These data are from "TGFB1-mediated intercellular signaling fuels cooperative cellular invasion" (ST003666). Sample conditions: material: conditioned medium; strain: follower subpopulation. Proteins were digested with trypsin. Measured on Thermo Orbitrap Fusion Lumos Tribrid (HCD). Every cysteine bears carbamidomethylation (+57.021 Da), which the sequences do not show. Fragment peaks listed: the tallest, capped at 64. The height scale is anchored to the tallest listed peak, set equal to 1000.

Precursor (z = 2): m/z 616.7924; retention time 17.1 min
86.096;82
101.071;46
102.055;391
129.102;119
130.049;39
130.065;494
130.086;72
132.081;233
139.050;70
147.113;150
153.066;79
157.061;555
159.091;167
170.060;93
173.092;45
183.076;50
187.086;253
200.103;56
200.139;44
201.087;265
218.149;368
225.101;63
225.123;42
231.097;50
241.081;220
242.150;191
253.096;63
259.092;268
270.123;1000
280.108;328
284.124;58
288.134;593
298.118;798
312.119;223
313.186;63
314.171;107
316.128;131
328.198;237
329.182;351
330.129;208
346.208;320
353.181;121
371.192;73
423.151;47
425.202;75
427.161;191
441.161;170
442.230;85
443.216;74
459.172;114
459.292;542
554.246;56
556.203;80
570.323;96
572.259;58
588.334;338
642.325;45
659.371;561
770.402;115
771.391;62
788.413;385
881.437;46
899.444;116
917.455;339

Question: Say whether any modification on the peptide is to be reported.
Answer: Negative.

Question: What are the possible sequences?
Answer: EWEEAELQAK [99%]

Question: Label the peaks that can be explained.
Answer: 86.10 (imm L/I), 101.07 (imm Q), 102.06 (a1), 129.10 (y1-H2O), 130.09 (y1-NH3), 147.11 (y1), 159.09 (imm W), 173.09 (internal EA-CO), 183.08 (internal EA-H2O), 200.10 (internal QA), 200.14 (y2-H2O), 201.09 (internal EA), 218.15 (y2), 231.10 (internal EE-CO), 241.08 (internal EE-H2O), 242.15 (internal LQ), 259.09 (internal EE), 288.13 (a2), 298.12 (b2-H2O), 312.12 (internal EEA-H2O), 313.19 (internal LQA), 314.17 (internal AEL), 316.13 (b2), 328.20 (y3-H2O), 329.18 (y3-NH3), 330.13 (internal EEA), 346.21 (y3), 353.18 (internal ELQ-H2O), 371.19 (internal ELQ), 427.16 (b3-H2O), 442.23 (internal AELQ), 443.22 (internal EAEL), 459.17 (internal EEAE), 459.29 (y4), 556.20 (b4-H2O), 570.32 (y5-H2O), 588.33 (y5), 659.37 (y6), 770.40 (y7-H2O), 771.39 (y7-NH3), 788.41 (y7), 899.44 (y8-H2O), 917.46 (y8)

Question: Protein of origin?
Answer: Amyloid beta precursor like protein 2 (APLP2, Q06481), residues 411 to 420.